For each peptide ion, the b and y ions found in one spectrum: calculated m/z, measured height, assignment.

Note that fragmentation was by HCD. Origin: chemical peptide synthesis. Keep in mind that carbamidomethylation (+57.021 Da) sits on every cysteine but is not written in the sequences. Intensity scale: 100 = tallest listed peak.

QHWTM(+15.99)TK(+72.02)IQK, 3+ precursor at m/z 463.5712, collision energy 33
mz[147.113] = 100 (y1),
mz[266.125] = 30 (b2),
mz[275.171] = 34 (y2),
mz[388.255] = 53 (y3),
mz[452.204] = 18 (b3),
mz[553.252] = 12 (b4),
mz[588.372] = 51 (y4),
mz[689.419] = 33 (y5),
mz[700.287] = 3 (b5),
mz[801.335] = 18 (b6),
mz[836.455] = 4 (y6)

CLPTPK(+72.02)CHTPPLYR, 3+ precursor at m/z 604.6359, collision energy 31
mz[175.119] = 88 (y1),
mz[323.190] = 9 (y5++),
mz[338.182] = 11 (y2),
mz[373.713] = 2 (y6++),
mz[451.266] = 14 (y3),
mz[465.215] = 1 (b7++),
mz[548.319] = 27 (y4),
mz[569.275] = 4 (b5),
mz[645.372] = 100 (y5),
mz[746.420] = 40 (y6),
mz[769.391] = 4 (b6),
mz[883.478] = 14 (y7),
mz[1043.509] = 2 (y8),
mz[1066.481] = 3 (b8),
mz[1167.529] = 1 (b9),
mz[1243.625] = 1 (y9)

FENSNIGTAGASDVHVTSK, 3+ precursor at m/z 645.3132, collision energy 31
mz[147.113] = 43 (y1),
mz[168.100] = 1 (y3++),
mz[234.145] = 35 (y2),
mz[277.118] = 75 (b2),
mz[286.164] = 4 (y5++),
mz[335.193] = 45 (y3),
mz[335.698] = 2 (y6++),
mz[391.161] = 26 (b3),
mz[393.211] = 3 (y7++),
mz[434.261] = 26 (y4),
mz[436.727] = 22 (y8++),
mz[472.246] = 24 (y9++),
mz[478.193] = 7 (b4),
mz[500.757] = 23 (y10++),
mz[536.275] = 51 (y11++),
mz[571.320] = 41 (y5),
mz[586.799] = 19 (y12++),
mz[592.236] = 7 (b5),
mz[615.310] = 26 (y13++),
mz[670.388] = 24 (y6),
mz[671.852] = 8 (y14++),
mz[705.320] = 17 (b6),
mz[728.873] = 2 (y15++),
mz[762.342] = 1 (b7),
mz[785.415] = 14 (y7),
mz[829.411] = 12 (y17++),
mz[863.389] = 4 (b8),
mz[872.447] = 47 (y8),
mz[934.427] = 3 (b9),
mz[943.484] = 24 (y9),
mz[991.448] = 1 (b10),
mz[1000.506] = 100 (y10),
mz[1071.543] = 21 (y11),
mz[1172.591] = 5 (y12),
mz[1229.612] = 36 (y13),
mz[1342.696] = 7 (y14),
mz[1456.739] = 2 (y15)

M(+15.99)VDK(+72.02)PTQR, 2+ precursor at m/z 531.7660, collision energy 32
mz[175.119] = 72 (y1),
mz[247.111] = 23 (b2),
mz[251.143] = 4 (y4++),
mz[303.178] = 10 (y2),
mz[362.138] = 17 (b3),
mz[404.225] = 11 (y3),
mz[408.714] = 1 (y6++),
mz[444.710] = 2 (b7++),
mz[458.248] = 2 (y7++),
mz[501.278] = 95 (y4),
mz[562.254] = 6 (b4),
mz[701.394] = 59 (y5),
mz[816.421] = 100 (y6),
mz[915.489] = 10 (y7)

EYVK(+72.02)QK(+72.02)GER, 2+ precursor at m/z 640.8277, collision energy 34
mz[175.119] = 20 (y1),
mz[293.113] = 26 (b2),
mz[304.162] = 4 (y2),
mz[345.182] = 1 (y5++),
mz[361.183] = 34 (y3),
mz[392.182] = 2 (b3),
mz[445.241] = 15 (y6++),
mz[494.775] = 6 (y7++),
mz[561.299] = 42 (y4),
mz[576.306] = 1 (y8++),
mz[592.298] = 2 (b4),
mz[689.358] = 73 (y5),
mz[889.474] = 100 (y6),
mz[988.542] = 54 (y7),
mz[1151.605] = 1 (y8)